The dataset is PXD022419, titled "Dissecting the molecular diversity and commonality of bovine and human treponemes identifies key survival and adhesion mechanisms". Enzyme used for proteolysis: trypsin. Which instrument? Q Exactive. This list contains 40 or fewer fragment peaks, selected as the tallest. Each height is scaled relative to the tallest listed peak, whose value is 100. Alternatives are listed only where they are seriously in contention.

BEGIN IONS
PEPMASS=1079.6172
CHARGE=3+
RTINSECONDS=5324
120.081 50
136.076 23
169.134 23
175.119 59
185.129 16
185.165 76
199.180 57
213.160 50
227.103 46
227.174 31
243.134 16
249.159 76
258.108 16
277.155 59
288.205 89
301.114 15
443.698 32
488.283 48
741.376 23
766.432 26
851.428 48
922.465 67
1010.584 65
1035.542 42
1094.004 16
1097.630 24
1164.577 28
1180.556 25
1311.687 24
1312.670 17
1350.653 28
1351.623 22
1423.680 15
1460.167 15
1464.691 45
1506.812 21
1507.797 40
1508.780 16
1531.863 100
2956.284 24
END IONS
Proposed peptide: LLADAEQILLDNAVILPLSHSPAINVIDLR, probability 60%; alternatively another sequence or form, probability 40%
Precursor neutral mass: 3235.830 Da
Marked peaks: y1 = 175.119, a2 = 199.180, b2 = 227.174, int ADA = 258.108, y2 = 288.205, int DNA = 301.114, b7 = 741.376, y14(2+) = 766.432, y9 = 1010.584, y10 = 1097.630, y14 = 1531.863